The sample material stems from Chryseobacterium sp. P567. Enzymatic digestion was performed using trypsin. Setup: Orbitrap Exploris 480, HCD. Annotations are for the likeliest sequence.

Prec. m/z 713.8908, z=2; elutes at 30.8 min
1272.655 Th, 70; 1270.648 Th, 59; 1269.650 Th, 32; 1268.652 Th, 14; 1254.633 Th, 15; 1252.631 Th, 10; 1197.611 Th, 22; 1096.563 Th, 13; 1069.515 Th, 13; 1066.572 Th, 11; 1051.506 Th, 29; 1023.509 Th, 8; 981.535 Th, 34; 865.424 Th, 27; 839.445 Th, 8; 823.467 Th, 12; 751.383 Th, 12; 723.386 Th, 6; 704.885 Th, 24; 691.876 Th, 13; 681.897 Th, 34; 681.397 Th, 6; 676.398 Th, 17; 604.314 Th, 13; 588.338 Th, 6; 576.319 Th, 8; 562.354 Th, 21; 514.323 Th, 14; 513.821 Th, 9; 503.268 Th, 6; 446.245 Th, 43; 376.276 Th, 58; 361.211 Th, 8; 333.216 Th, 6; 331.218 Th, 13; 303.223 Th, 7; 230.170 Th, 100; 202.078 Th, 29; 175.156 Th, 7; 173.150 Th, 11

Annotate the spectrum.
- 230.17: intact tag
- 303.22: a1
- 331.22: b1
- 376.28: y1
- 446.25: b2
- 503.27: b3
- 562.35: y2
- 576.32: a4
- 604.31: b4
- 676.40: y3
- 704.89: prec-18(2+)
- 723.39: a5
- 751.38: b5
- 823.47: y4
- 865.42: b6
- 981.54: y6
- 1023.51: a7
- 1051.51: b7
- 1096.56: y7

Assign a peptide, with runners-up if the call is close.
[TMT6plex]-TDGTFNWK[TMT6plex]
Confidence in the match: very high, 99%

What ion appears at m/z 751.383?
Identity of m/z 751.383: b5 - the first 5 residues (TDGTF), charge 1+.

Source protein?
Serine protease (EU348_13895, A0A411DPC0, Chryseobacterium indologenes), residues 52 to 59.

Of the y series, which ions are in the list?
y1, y2, y3, y4, y6 and y7.